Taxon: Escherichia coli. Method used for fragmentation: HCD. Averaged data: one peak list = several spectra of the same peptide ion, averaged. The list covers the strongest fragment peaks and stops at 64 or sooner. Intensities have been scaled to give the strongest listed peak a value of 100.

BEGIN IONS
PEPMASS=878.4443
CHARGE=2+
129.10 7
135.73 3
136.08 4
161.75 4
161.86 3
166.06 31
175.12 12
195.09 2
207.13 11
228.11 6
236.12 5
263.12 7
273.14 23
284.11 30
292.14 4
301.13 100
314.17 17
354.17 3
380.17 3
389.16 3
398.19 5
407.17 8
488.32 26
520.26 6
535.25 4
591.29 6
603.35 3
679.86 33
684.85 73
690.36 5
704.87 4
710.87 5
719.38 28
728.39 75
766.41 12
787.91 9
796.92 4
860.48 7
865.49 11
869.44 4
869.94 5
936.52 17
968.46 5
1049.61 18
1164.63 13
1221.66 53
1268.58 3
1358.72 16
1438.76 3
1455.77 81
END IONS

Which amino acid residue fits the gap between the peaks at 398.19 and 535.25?
The residue matching the gap of 137.06 is histidine (H), residue mass 137.06.

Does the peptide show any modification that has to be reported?
None.

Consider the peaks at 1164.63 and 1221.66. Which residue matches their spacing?
The residue mass of glycine (G) is 57.02, which matches the gap of 57.03.

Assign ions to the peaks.
Y immonium	136.08
y1+	175.12
int HG	195.09
a2+	273.14
int PHG	292.14
b2+	301.13
b3-H2O+	380.17
b3+	398.19
int PHGD	407.17
y4+	488.32
int PHGDL	520.26
b4+	535.25
int PHGDLA	591.29
y5+	603.35
y12++	679.86
y13-H2O++	719.38
y13++	728.39
y6+	766.41
y14-H2O++	787.91
y14++	796.92
y7+	865.49
precursor-H2O++	869.44
precursor-NH3++	869.94
y8+	936.52
y9+	1049.61
y10+	1164.63
y11+	1221.66
b11+	1268.58
y12+	1358.72
y13-NH3+	1438.76
y13+	1455.77

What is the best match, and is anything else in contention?
YHPHGDLAVYDTIVR
Est. probability: 99%

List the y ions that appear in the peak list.
y1, y4, y5, y6, y7, y8, y9, y10, y11, y12, y13 and y14.